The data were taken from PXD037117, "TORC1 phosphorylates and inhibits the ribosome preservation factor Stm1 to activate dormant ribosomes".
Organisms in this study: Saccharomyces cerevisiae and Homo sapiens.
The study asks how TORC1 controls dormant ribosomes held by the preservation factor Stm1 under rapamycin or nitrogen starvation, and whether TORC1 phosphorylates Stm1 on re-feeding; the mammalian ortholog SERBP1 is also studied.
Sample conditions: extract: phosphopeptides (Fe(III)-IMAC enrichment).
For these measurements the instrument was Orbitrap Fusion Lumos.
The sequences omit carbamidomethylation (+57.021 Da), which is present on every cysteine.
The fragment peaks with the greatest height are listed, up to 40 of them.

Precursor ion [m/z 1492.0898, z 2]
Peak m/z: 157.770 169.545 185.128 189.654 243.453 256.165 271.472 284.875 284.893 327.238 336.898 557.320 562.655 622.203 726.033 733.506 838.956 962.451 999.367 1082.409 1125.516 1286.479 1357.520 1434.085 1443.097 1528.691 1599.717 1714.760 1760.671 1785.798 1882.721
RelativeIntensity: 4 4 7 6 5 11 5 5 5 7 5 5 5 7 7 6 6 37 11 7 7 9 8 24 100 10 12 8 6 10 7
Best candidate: not identified